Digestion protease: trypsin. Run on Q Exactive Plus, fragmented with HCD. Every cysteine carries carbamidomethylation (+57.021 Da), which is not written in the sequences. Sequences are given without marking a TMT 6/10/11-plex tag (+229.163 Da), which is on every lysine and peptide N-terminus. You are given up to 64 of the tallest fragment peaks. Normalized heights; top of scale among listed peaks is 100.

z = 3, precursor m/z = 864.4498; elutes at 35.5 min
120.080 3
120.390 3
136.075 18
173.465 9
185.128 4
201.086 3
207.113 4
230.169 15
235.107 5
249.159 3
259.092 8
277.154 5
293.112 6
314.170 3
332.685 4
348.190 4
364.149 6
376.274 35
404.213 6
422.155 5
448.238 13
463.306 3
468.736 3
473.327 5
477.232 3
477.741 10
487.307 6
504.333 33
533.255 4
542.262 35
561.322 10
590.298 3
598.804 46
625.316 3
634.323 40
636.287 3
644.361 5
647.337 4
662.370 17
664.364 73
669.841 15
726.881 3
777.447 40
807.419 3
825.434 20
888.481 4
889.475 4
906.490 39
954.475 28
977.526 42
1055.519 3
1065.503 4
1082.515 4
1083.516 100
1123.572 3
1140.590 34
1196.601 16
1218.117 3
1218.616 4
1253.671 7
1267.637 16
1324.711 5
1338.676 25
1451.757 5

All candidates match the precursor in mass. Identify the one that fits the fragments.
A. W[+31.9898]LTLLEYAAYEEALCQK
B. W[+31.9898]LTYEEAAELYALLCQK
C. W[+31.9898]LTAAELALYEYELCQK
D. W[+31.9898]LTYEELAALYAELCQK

Candidate D. Compare the matched b and y ions: 9 for A, 11 for B, 9 for C and 20 for D.

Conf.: probable
Annotation: 136.075 = imm. Y | 185.128 = internal LA | 201.086 = internal AE | 207.113 = internal YA-CO | 230.169 = whole tag | 235.107 = internal YA | 249.159 = internal LY-CO | 259.092 = internal EE | 277.154 = internal LY | 293.112 = internal YE | 314.170 = internal ELA | 332.685 = y3++ | 348.190 = internal ALY | 364.149 = internal YAE | 376.274 = y1 | 422.155 = internal YEE | 448.238 = b1 | 477.232 = internal LYAE | 487.307 = y2-NH3 | 504.333 = y2 | 561.322 = b2 | 644.361 = b3-H2O | 647.337 = y3-NH3 | 662.370 = b3 | 664.364 = y3 | 777.447 = y4 | 807.419 = b4-H2O | 825.434 = b4 | 888.481 = y5-H2O | 906.490 = y5 | 954.475 = b5 | 977.526 = y6 | 1055.519 = a6 | 1065.503 = b6-H2O | 1083.516 = b6 | 1123.572 = y7-NH3 | 1140.590 = y7 | 1196.601 = b7 | 1253.671 = y8 | 1267.637 = b8 | 1324.711 = y9 | 1338.676 = b9 | 1451.757 = b10